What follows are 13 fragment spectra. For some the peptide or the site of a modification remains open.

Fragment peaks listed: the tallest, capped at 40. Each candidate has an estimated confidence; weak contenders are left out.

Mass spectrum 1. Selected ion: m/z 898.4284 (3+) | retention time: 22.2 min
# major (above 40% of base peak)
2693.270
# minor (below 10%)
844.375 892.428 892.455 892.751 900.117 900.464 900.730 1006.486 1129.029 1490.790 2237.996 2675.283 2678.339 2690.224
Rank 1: LLTQH(cam)ENIKNEIDNYEEDYQK
Reliability: speculative, 20%
Other contenders: (cam)-LLTQHENIKNEIDNYEEDYQK, speculative, 5%; LLTQHE(cam)NIKNEIDNYEEDYQK, speculative, 5%
Peak annotations for the first candidate: precursor 2693.270, precursor-H2O+++ 892.428, y13++ 844.375, y17 2237.996, b16++ 1006.486, b12 1490.790, precursor-NH3+++ 892.751

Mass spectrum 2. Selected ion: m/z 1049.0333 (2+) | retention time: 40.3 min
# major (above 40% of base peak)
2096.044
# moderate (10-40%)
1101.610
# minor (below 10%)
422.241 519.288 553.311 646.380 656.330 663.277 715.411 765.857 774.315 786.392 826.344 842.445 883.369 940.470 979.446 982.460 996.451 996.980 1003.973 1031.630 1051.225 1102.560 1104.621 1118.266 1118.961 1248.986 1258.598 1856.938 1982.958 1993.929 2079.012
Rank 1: (carb)-LPMDYYGIPFAAPTALASR
Reliability: tentative, 40%
Peak annotations: y11 1101.610, b7 883.369, b8 996.451, y7 715.411, b6 826.344, b5 663.277

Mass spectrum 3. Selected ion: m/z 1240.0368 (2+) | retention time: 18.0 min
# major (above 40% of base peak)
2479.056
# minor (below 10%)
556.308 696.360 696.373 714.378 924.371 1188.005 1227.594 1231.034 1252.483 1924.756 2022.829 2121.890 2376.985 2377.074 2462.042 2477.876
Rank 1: SGNVVVGTPNAC(cam)APC(cam)AGAGAC(cam)SGGC(cam)K
Reliability: tentative, 60%
Peak annotations: precursor 2479.056, b8 714.378, precursor-H2O++ 1231.034, y21 2022.829, b6 556.308, b8-H2O 696.373, y13 1252.483, y22 2121.890, y10 924.371, y25-NH3++ 1188.005, b13 1227.594

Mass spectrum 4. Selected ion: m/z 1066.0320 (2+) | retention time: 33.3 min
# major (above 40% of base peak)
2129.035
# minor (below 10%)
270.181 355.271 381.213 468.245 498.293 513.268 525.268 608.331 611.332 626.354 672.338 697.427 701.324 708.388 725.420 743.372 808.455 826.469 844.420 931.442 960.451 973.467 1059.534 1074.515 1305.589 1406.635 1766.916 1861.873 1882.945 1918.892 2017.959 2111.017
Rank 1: IVGLDQVTGM(ox)KETAFGSAYK
Reliability: fair, 75%
Peak annotations: b7 725.420, y18 1918.892, y5 525.268, y6 672.338, b6 626.354, b8 826.469, b5 498.293, y13 1406.635, y12 1305.589, y7 743.372, y8 844.420, y19 2017.959, y9 973.467, a7 697.427, b6-H2O 608.331, y17 1861.873, b8-H2O 808.455, y17++ 931.442, y4 468.245, y3 381.213, b3 270.181, b7-NH3 708.388

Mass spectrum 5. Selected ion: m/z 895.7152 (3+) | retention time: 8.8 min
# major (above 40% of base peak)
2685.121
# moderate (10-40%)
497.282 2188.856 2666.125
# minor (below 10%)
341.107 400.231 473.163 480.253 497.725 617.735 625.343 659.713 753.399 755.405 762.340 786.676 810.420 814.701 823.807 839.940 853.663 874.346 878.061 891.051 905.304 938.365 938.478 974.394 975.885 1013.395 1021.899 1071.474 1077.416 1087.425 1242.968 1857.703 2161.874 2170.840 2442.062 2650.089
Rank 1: (cam)-EDGNEEDKENQGDETQGQQPPQR
Reliability: speculative, 20%
Other contenders: E(cam)DGNEEDKENQGDETQGQQPPQR, speculative, 10%; ED(cam)GNEEDKENQGDETQGQQPPQR, speculative, 5%
Peak annotations for the first candidate: precursor 2685.121, y4 497.282, b19 2188.856, b19-H2O 2170.840, y7 810.420, y5 625.343, b16-H2O 1857.703, b14++ 823.807, y3 400.231, y8 938.478, b16++ 938.365, b4 473.163, b18-H2O++ 1021.899, y4-NH3 480.253, y6 753.399, b3-H2O 341.107

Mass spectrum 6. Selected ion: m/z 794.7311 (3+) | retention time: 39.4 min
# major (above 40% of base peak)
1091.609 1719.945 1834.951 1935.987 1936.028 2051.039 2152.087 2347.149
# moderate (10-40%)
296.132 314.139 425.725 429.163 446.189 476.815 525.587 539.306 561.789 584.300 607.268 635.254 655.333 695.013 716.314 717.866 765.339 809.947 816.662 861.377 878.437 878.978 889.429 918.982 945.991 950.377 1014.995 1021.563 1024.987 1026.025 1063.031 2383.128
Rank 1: ETTDTDTADQVIASFK(cam)VLAGDK
Reliability: speculative, 25%
Other contenders: ETTDTDTADQVIASFKVLAGD(cam)K, speculative, 10%
Peak annotations for the first candidate: y20 2152.087, y19 2051.039, y17 1834.951, y18 1935.987, y16 1719.945, b4-H2O 429.163, y19++ 1026.025, y9 1021.563, y15++ 809.947, b3-H2O 314.139, b9 950.377

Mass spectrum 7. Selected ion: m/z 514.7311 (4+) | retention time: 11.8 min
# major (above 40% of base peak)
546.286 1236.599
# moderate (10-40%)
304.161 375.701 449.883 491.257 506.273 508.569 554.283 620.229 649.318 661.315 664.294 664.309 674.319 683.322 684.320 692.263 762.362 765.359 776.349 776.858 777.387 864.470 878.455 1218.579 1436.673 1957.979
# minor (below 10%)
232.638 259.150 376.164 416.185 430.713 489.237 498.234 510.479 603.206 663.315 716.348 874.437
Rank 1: GYS(-h2o)SQDAEEQDREFEKR
Reliability: speculative, 20%
Other contenders: GYSS(-h2o)QDAEEQDREFEKR, speculative, 20%
Peak annotations for the first candidate: y9 1236.599, y10++ 683.322, b6 620.229, y8++ 554.283, y11 1436.673, y6 864.470, y9-H2O 1218.579, y12++ iso1 776.858, y10-H2O++ 674.319, y12++ 776.349, b6-NH3 603.206, precursor-NH3++++ 510.479

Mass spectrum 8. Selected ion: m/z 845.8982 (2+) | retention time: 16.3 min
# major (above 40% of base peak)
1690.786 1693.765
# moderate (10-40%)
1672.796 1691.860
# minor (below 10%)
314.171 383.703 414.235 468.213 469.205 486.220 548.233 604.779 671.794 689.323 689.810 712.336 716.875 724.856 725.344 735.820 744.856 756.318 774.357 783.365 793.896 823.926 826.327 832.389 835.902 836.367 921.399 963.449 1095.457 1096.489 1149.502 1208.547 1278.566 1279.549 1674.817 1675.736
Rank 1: AEIVEGENHTYC(cam)IR
Reliability: fair, 80%
Peak annotations: precursor 1690.786, y9 1149.502, b3 314.171, y5 712.336, y11++ 689.323, y10 1278.566, y6-NH3 832.389, y7 963.449

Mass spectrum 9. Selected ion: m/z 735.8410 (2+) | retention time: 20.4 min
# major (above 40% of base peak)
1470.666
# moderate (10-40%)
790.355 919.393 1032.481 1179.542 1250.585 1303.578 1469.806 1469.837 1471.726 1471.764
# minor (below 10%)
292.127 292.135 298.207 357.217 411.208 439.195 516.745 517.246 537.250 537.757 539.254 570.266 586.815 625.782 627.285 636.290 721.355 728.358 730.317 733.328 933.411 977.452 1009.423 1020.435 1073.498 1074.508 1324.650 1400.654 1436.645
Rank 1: GYAFIEYEH(cam)ER
Reliability: speculative, 35%
Other contenders: GYAFIE(cam)YEHER, speculative, 15%; GYAFIEYE(cam)HER, speculative, 10%; GYAFIEYEHE(cam)R, speculative, 10%
Peak annotations for the first candidate: precursor 1470.666, y6 919.393, y8 1179.542, y5 790.355, y9 1250.585, y7 1032.481, b4 439.195, b3 292.127, y7++ 516.745, y4 627.285, y9++ 625.782

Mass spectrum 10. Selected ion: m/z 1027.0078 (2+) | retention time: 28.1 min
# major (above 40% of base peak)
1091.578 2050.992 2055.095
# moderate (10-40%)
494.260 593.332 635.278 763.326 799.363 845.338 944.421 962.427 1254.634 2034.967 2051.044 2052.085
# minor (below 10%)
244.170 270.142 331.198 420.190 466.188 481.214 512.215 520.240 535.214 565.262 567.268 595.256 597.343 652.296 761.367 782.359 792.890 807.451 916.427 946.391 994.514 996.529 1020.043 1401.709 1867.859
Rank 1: VSTYNSFYPTSNVVYSPK
Reliability: firm, 99%
Modified residues: none; Chemical formula: C95H137N21O30; Theoretical neutral mass: 2051.9840 Da
Peak annotations: y10 1091.578, b8 962.427, b8-H2O 944.421, b7 799.363, y11 1254.634, y5 593.332, b6-NH3 635.278, y4 494.260, b6 652.296, b5 565.262, y3 331.198, internal-YNSF 512.215, y2 244.170, y9 994.514, y12 1401.709, b3-H2O 270.142, y14-H2O++ 792.890

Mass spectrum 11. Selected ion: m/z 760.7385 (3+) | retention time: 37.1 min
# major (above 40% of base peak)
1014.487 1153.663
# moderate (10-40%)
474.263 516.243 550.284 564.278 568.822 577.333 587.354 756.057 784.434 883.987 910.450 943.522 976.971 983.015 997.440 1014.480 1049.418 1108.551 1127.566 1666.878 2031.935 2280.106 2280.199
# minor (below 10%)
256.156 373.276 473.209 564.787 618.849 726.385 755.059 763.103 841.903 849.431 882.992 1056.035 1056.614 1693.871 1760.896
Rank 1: SKGDQPLC(pam)NIPIENILAVER
Reliability: tentative, 40%
Peak annotations: y10 1153.663, b9 1014.480, y10++ 577.333, y5 587.354, b10++ 564.278, b10 1127.566, precursor 2280.199, y8 943.522, b9-NH3 997.440, b5 516.243, y10-NH3++ 568.822, y4 474.263, y15++ 882.992, precursor-NH3+++ 755.059, b7 726.385, y9 1056.614, b15 1693.871

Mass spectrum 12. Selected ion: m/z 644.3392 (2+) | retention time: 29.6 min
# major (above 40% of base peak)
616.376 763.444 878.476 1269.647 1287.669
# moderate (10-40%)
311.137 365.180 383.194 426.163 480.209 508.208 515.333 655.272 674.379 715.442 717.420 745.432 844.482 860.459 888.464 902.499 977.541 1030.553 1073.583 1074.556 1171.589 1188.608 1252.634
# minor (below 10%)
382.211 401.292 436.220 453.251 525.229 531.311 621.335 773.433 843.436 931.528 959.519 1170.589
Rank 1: VNN(-nh3)VDFTNIIR
Reliability: fair, 65%
Other contenders: VN(-nh3)NVDFTNIIR, speculative, 10%
Peak annotations for the first candidate: y7 878.476, y6 763.444, y5 616.376, precursor 1287.669, y7-H2O 860.459, y4 515.333, b5-NH3 508.208, y10 1188.608, y9 1074.556, b3 311.137, y6-H2O 745.432, y8 977.541, internal-NN(-nh3)VD 426.163, b6-NH3 655.272, y10-NH3 1171.589, y10-H2O 1170.589, y8-H2O 959.519, y3 401.292, b5 525.229

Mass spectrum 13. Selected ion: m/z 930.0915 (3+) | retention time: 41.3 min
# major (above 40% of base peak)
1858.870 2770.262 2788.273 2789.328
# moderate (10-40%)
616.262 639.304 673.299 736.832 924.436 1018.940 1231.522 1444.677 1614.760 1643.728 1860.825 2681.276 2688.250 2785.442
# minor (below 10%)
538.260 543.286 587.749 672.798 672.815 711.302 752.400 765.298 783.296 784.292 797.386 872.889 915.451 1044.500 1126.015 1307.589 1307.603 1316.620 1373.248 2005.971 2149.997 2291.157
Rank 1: S(ph)RSVDSAFPFGLQGNTEYLTEFSR
Reliability: tentative, 55%
Other contenders: SRS(ph)VDSAFPFGLQGNTEYLTEFSR, speculative, 30%; SRSVDS(ph)AFPFGLQGNTEYLTEFSR, speculative, 10%
Peak annotations for the first candidate: precursor 2788.273, y16 1858.870, y14 1614.760, b11++ 616.262, b18++ 1018.940, b15 1643.728, b13++ 736.832, y5 639.304, y12 1444.677, b11 1231.522, y17 2005.971, b23++ 1307.589, b7-H2O 765.298, b10++ 587.749, b20++ 1126.015, y8 1044.500, b16++ 872.889, y7 915.451, y11 1316.620, y4 538.260, b19 2149.997, b7 783.296, y6 752.400, b12++ 672.798

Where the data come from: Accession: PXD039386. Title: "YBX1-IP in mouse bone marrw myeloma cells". Taxon: Mus musculus. Cell lysis, YBX1 immunoprecipitation, SDS-PAGE, in-gel reduction (DTT), alkylation (iodoacetamide) and trypsin digestion, peptide extraction with acetonitrile/formic acid; LC-MS/MS on Q Exactive HF. The sample: material: bone marrow myeloma cells; treatment: immunoprecipitation with anti-YBX1 antibody; extract: YBX1 immunoprecipitate, in-gel trypsin digest. The proteins underwent trypsin digestion. Data were collected with CID fragmentation on Q Exactive HF.